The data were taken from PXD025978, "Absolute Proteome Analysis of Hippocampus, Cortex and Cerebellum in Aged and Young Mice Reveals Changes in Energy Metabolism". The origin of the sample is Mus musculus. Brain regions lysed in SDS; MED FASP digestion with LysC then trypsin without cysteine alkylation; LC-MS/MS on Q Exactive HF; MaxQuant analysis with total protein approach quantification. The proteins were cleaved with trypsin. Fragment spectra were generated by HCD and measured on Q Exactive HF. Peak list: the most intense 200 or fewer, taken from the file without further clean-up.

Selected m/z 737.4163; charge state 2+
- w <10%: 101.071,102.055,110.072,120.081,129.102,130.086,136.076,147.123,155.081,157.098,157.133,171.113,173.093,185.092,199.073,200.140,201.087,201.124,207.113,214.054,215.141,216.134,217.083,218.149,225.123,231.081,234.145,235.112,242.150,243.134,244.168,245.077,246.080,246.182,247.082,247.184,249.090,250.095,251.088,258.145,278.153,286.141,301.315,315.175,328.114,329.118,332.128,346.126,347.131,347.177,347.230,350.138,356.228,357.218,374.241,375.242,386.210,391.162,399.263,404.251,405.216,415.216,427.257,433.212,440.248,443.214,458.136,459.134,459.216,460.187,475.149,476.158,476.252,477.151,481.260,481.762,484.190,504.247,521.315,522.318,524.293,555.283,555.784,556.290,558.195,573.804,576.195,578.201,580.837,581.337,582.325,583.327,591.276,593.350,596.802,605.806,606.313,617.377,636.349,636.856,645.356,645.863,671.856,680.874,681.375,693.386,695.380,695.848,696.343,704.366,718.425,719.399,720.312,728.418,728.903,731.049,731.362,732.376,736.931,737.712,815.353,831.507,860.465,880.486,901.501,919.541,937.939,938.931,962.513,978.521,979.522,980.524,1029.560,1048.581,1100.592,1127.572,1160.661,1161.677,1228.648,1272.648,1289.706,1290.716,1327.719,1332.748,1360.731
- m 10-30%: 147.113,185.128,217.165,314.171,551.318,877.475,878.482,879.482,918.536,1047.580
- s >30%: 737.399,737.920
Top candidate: IAELESLTSRQVK
How sure: confident
Mods: none; Formula: C63H112N18O22; Precursor mass error: -1.2 ppm; Explained intensity: 31%; Backbone bonds with an ion: 11 of 12; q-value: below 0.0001; Species: Mus musculus; Measured neutral mass: 1472.818 Da; Order taken from the database: S9-R10
What each peak is: 147.11 (y1), 246.18 (y2), 374.24 (y3), 617.38 (y5), 718.43 (y6), 831.51 (y7), 918.54 (y8), 1047.58 (y9), 524.29 (y9^2), 1160.66 (y10), 580.84 (y10^2), 1289.71 (y11), 645.36 (y11^2), 1360.73 (y12), 680.87 (y12^2), 185.13 (b2), 314.17 (b3), 427.26 (b4), 1100.59 (b10), 1228.65 (b11), 1327.72 (b12), 129.10 (y1-18), 130.09 (y1-17), 356.23 (y3-18), 901.50 (y8-17), 1029.56 (y9-18), 636.35 (y11-18^2), 157.13 (a2), 399.26 (a4), 728.42 (precursor-18^2), 728.90 (precursor-17^2), 443.21 (internal AELE), 101.07 (Imm-Q), 102.06 (Imm-E), 247.18 (y2+i), 315.18 (b3+i), 375.24 (y3+i), 581.34 (y10^2+i), 636.86 (y11-18^2+i), 645.86 (y11^2+i), 681.38 (y12^2+i), 919.54 (y8+i), 1048.58 (y9+i), 1290.72 (y11+i)